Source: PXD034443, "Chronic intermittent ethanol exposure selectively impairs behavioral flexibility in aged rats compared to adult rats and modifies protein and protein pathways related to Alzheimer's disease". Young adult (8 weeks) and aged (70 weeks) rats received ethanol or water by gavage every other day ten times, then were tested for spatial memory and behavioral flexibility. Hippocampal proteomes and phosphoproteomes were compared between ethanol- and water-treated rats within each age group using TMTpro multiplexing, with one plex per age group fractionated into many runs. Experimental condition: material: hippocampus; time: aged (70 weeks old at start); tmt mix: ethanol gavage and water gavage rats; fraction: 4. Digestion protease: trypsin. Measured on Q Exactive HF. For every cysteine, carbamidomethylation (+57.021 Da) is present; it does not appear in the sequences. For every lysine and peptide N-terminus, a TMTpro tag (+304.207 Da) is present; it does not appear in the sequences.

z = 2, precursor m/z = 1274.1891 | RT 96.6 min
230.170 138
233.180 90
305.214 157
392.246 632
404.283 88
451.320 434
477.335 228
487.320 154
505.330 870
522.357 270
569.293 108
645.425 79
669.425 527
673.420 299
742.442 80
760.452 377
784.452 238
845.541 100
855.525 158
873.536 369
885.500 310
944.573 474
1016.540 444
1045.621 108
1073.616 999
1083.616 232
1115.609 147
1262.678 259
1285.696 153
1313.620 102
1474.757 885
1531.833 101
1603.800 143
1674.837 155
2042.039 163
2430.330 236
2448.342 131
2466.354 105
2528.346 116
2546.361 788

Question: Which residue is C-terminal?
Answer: Lysine, i.e. K.

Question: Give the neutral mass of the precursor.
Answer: M = (m/z − 1.00728) × 2 = 2546.364 Da.

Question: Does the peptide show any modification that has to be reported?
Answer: Modifications to report: none.

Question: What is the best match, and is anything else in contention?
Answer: SLPASLAEPDFVMTDFAK
Probability: 99%

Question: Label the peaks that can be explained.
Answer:
m/z 1073.616: b8
m/z 1474.757: y10
m/z 505.330: b2
m/z 392.246: b1
m/z 669.425: y3
m/z 944.573: b7
m/z 1016.540: y6
m/z 451.320: y1
m/z 760.452: b5
m/z 873.536: b6
m/z 885.500: y5
m/z 673.420: b4
m/z 522.357: y2
m/z 1262.678: y8
m/z 784.452: y4
m/z 477.335: a2
m/z 855.525: b6-H2O
m/z 305.214: whole tag
m/z 1674.837: y12
m/z 487.320: b2-H2O
m/z 1285.696: b10
m/z 1115.609: y7
m/z 1603.800: y11
m/z 569.293: int PASLAE
m/z 1045.621: a8
m/z 1531.833: b12
m/z 845.541: a6
m/z 742.442: b5-H2O
m/z 645.425: a4

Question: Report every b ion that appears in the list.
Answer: b1, b2, b4, b5, b6, b7, b8, b10 and b12.

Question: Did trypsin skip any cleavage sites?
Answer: There are none.